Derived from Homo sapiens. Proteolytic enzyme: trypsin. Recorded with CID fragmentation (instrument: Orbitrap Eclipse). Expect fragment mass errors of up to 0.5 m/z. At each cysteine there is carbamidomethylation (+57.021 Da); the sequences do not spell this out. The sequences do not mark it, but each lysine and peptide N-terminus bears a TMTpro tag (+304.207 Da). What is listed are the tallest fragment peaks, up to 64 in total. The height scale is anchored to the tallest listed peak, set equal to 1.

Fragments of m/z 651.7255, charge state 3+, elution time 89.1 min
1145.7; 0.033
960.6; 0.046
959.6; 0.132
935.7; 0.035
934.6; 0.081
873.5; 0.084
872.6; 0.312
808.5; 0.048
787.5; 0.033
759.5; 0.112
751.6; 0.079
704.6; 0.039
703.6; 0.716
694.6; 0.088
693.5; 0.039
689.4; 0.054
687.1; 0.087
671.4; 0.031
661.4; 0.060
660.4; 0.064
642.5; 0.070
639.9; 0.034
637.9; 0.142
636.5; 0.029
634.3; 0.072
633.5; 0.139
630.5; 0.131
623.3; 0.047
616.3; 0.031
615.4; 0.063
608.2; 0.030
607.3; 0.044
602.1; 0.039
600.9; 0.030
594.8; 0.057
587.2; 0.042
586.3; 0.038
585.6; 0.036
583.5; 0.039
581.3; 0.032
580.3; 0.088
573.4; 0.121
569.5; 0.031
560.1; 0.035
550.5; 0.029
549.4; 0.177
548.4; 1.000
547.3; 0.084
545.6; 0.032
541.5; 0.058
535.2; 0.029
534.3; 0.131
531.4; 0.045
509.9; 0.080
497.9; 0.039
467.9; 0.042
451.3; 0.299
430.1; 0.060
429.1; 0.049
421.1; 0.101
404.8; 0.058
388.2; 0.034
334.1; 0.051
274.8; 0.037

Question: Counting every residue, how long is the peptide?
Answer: Its length is 12 residues.

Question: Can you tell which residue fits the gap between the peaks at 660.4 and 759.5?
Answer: They sit 99.1 apart, and that matches valine (V) (residue mass 99.1).

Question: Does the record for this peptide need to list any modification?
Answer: Reportable modification: yes; oxidation on M9.

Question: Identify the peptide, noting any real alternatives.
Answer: LLEVLSGEM(ox)LPK
Confidence: 99%

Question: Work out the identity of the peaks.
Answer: y2 at 548.4 | b10 2+ at 703.6 | b5 at 872.6 | y1 at 451.3 | y2 M+1 at 549.4 | b9-H2O 2+ at 637.9 | b6 at 959.6 | b8 2+ at 573.4 | b4 at 759.5 | b10-H2O 2+ at 694.6 | b5 M+1 at 873.5 | b3 at 660.4 | y7 2+ at 541.5 | y4 2+ at 404.8 | y4 at 808.5 | b6 M+1 at 960.6 | b2 at 531.4 | y6 2+ at 497.9 | b8 at 1145.7

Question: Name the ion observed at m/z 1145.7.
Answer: At m/z 1145.7: b8, corresponding to the first 8 residues (LLEVLSGE), charge 1+.

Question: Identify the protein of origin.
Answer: Spectrin beta chain, erythrocytic (SPTB, P11277), residues 91 to 102.

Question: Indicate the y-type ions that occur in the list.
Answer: y1, y2, y4, y6 and y7.